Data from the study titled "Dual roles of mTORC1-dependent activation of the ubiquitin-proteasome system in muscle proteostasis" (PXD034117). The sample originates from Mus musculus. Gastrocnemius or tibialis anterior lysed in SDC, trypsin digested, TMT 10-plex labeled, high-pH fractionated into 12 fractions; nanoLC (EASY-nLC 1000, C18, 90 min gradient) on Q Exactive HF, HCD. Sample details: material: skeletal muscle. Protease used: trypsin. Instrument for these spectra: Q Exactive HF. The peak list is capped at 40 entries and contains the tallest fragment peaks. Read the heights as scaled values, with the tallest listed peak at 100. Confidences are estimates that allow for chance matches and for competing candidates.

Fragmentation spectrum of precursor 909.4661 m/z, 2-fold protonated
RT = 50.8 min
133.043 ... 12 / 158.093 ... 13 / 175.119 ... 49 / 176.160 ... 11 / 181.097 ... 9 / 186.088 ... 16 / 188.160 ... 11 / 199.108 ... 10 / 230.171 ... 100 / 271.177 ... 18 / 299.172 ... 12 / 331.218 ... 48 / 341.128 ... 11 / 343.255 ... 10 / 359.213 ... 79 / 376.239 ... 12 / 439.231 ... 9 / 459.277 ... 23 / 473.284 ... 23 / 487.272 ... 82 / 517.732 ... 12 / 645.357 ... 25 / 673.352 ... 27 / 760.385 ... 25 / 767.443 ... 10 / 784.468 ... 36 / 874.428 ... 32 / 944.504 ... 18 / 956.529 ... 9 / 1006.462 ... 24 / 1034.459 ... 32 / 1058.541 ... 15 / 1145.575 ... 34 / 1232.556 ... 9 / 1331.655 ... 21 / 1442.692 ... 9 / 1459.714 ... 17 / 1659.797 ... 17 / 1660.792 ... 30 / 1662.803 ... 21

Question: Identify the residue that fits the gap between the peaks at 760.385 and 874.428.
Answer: The interval measures 114.043 and matches asparagine (N), residue mass 114.043.

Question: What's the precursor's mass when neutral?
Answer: Neutral mass: 1816.918 Da; formula: (m/z − 1.00728) × 2.

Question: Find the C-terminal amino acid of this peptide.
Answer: R = arginine.

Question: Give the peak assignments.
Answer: 175.119: y1 +R, 473.284: y4 +GQI, 784.468: y7 +PTI, 944.504: y8 +C[Carbamidomethyl], 1058.541: y9 +N, 1145.575: y10 +S, 1331.655: y11 +W, 1459.714: y12 +Q, 359.213: b1 +[TMT6plex]-E, 487.272: b2 +Q, 673.352: b3 +W, 760.385: b4 +S, 874.428: b5 +N, 1034.459: b6 +C[Carbamidomethyl], 1232.556: b8 +PT, 158.093: y1-NH3, 271.177: y2-NH3, 767.443: y7-NH3, 1442.692: y12-NH3, 331.218: a1, 459.277: a2, 645.357: a3, 1006.462: a6, 181.097: internal-PT-H2O, 186.088: internal-GQ, 199.108: internal-PT, 299.172: internal-IGQ, 133.043: immonium C(cam), 230.171: intact tag

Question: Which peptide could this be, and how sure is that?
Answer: [TMT6plex]-EQWSNC[Carbamidomethyl]PTIGQIR, 99%

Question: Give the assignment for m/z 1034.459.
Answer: Ion: b6. m/z: 1034.459. Corresponds to the first 6 residues (EQWSNC), charge 1+.